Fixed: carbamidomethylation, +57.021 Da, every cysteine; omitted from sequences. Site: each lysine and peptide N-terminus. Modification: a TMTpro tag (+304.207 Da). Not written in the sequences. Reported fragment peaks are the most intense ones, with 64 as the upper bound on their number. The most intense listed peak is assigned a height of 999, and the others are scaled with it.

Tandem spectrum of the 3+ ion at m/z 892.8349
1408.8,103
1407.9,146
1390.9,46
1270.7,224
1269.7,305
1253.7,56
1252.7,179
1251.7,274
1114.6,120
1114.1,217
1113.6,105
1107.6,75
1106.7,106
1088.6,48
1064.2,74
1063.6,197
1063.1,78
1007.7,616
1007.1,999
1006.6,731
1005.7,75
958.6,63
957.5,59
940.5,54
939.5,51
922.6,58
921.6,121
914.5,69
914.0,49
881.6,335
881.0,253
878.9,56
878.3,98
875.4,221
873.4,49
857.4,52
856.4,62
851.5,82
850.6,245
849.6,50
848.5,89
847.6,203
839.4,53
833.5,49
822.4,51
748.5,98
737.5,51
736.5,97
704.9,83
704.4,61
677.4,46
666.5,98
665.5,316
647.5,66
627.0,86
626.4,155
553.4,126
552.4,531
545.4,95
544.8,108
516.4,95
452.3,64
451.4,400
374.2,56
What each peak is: 451.4 [y1], 452.3 [y1 M+1], 552.4 [y2], 553.4 [y2 M+1], 626.4 [b9-H2O++], 665.5 [y3], 666.5 [y3 M+1], 677.4 [b3], 704.4 [y10++], 736.5 [y4], 737.5 [y4 M+1], 748.5 [b4], 833.5 [y5-NH3], 847.6 [b5], 848.5 [b5 M+1], 850.6 [y5], 851.5 [y5 M+1], 914.0 [b14++], 921.6 [y6], 922.6 [y6 M+1], 1005.7 [b7], 1006.6 [b16++], 1063.1 [b17++], 1088.6 [b8-H2O], 1106.7 [b8], 1107.6 [b8 M+1], 1113.6 [b18++ or y18-H2O++], 1251.7 [b9-H2O], 1252.7 [b9-H2O M+1], 1269.7 [b9], 1270.7 [b9 M+1], 1390.9 [y10-NH3], 1407.9 [y10], 1408.8 [y10 M+1]
First choice: QMLAVSATYPEFLANALTK, probability 99%
Modified residues: only the fixed ones; Share of listed intensity explained: 55%; Backbone bonds with an ion: 12 of 18; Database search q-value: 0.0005; Source protein: Probable ATP-dependent RNA helicase DDX20 (DDX20, Q9UHI6); Location: 238-256; Residues whose order the peaks leave open: Q1-L3, S6-A7, P10-L13

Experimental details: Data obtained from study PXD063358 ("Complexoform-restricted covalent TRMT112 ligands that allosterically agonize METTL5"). Sample source (organism): Homo sapiens. Experimental condition: strain: Ramos; material: cells; extract: streptavidin enrichment of probe-labelled proteins (protein-directed ABPP); method: TMT multiplex, MS3, Orbitrap; multiplexed conditions: DMSO or competitors FWG-1A, FWG-1B, FWG-2A, FWG-2B (50 µM, 3 h) followed by alkyne probes FWG-3A, FWG-3B, FWG-4A, FWG-4B (10 µM, 1 h); fraction: 01. Protease for the digest: trypsin. Fragmentation type: CID. Fragment masses are of low resolution, good to about 0.5 m/z.